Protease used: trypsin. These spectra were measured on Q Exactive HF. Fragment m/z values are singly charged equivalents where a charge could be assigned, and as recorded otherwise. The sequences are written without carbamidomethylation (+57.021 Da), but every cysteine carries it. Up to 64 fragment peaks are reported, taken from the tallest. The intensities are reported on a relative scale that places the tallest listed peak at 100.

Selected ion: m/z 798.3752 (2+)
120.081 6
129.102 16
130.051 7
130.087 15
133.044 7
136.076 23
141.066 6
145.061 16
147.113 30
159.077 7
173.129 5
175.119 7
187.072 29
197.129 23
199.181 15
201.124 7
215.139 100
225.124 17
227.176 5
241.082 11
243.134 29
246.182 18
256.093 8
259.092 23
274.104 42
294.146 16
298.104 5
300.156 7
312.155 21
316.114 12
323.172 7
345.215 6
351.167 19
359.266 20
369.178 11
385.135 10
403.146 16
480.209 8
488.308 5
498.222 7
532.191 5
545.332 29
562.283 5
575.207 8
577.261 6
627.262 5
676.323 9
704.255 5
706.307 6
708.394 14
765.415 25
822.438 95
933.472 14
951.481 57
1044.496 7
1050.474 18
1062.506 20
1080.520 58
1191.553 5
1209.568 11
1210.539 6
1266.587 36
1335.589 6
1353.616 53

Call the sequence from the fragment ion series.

With a charge of 2+, the precursor at m/z 798.3752 amounts to 1594.736 Da as a neutral molecule.

y-ion series, C-terminus onward, starting at 19.018 (water plus a proton):
y1 147.113: +128.095 = K
y2 246.182: +99.069 = V
y3 359.266: +113.084 = L/I
y4 488.308: +129.042 = E
y5 545.332: +57.024 = G
y6 708.394: +163.062 = Y
y7 765.415: +57.021 = G
y8 822.438: +57.023 = G
y9 951.481: +129.043 = E
y10 1080.520: +129.039 = E
y11 1209.568: +129.048 = E
y12 1266.587: +57.019 = G
y13 1353.616: +87.029 = S
Delta mass, final y ion to intact peptide (MH+): 242.13 = a gap that may be E + L/I, or K + N (this step gives no order)

Result: <gap 242.13>SGEEEGGYGELVK, incomplete where a mass is shown. I and L are not distinguished.

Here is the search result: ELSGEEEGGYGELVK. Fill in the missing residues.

EL accounts for the 242.13 gap (calc. 242.127).
Peptide mass: 1594.736 Da (calculated).

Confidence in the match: very high
Marked peaks:
a_2: 215.139
y_8: 822.438
y_10: 1080.520
y_9: 951.481
y_13: 1353.616
int(SGE): 274.104
y_12: 1266.587
y_1: 147.113
y_5: 545.332
b_2: 243.134
int(GE): 187.072
y_7: 765.415
immonium Y: 136.076
int(EE): 259.092
b_3-H2O: 312.155
y_3: 359.266
y_10-H2O: 1062.506
y_2: 246.182
b_2-H2O: 225.124
int(SG): 145.061
int(SGEE): 403.146
y_1-H2O: 129.102
y_1-NH3: 130.087
y_6: 708.394
y_9-H2O: 933.472
int(GEE): 316.114
b_4-H2O: 369.178
y_11: 1209.568
int(EE-H2O): 241.082
int(SGE-H2O): 256.093
b_5-H2O: 498.222
int(LS): 201.124
int(GEL): 300.156
int(GE-CO): 159.077
int(LS-CO): 173.129
int(GEE-H2O): 298.104
y_11-H2O: 1191.553
y_4: 488.308
b_6-H2O: 627.262